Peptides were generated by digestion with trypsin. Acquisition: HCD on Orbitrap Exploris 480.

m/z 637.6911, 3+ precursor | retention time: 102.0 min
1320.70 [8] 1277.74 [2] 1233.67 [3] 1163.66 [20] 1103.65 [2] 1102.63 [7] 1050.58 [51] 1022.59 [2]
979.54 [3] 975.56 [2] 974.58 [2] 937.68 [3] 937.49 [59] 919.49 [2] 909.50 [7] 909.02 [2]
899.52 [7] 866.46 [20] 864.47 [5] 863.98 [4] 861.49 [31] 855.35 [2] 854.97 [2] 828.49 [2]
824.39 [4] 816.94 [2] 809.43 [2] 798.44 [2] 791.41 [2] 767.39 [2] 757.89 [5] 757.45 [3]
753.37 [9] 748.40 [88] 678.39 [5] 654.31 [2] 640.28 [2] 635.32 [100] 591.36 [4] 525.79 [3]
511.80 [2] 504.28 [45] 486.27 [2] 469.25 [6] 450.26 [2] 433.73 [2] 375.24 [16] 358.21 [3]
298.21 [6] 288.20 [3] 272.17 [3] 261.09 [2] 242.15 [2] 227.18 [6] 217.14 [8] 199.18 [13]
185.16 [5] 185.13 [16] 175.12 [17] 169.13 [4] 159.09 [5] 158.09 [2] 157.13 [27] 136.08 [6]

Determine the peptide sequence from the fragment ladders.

The precursor ion at m/z 637.6911 carries charge 3+, so its neutral mass is 1910.051 Da.

Reading the y ions from the C-terminus, with water plus a proton (19.018) as the start:
y1 175.12: +156.10 = R
y2 288.20: +113.08 = L/I
y3 375.24: +87.04 = S
y4 504.28: +129.04 = E
y5 635.32: +131.04 = M
y6 748.40: +113.08 = L/I
y7 861.49: +113.09 = L/I
y8 974.58: +113.09 = L/I
y(n) 1102.63: +128.05 = a gap, perhaps Q, or A + G
y(n) 1233.67: +131.04 = M
y(n) 1320.70: +87.03 = S
MH+ - last y ion: 590.36 = a gap, left open

With a proton (1.007) as the starting point, the b ladder from the N-terminus reads:
b2 185.13: +184.12 = a gap, perhaps A + L/I
b3 298.21: +113.08 = L/I
b(n) 591.36: +293.15 = a gap, perhaps H + R
b(n) 678.39: +87.03 = S
b(n) 809.43: +131.04 = M
b(n) 866.46: +57.03 = G
b(n) 937.49: +71.03 = A
b(n) 1050.58: +113.09 = L/I
b(n) 1163.66: +113.08 = L/I

Result: [184.12]L[293.15]SMGALLLMESLR, incomplete where a mass is shown. L is written for L/I.

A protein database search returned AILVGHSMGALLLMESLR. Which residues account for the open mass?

AI accounts for the 184.12 gap (calc. 184.121).
VGH accounts for the 293.15 gap (calc. 293.149).
Calculated mass 1910.048 Da; observed 1910.051 Da.

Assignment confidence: very high
Interpreted peaks:
157.13,a2
158.09,y1-NH3
175.12,y1
185.13,b2
199.18,int(IL-CO)
227.18,int(IL)
242.15,int(GAL)
261.09,int(ME)
288.20,y2
298.21,b3
358.21,y3-NH3
375.24,y3
433.73,b9++
469.25,b10++
486.27,y4-H2O
504.28,y4
525.79,b11++
591.36,b6
635.32,y5
678.39,b7
748.40,y6
757.89,y14++
809.43,b8
854.97,y16-H2O++
861.49,y7
863.98,y16++
866.46,b9
909.50,a10
919.49,b10-H2O
937.49,b10
974.58,y8
1050.58,b11
1102.63,y10
1163.66,b12
1233.67,y11
1320.70,y12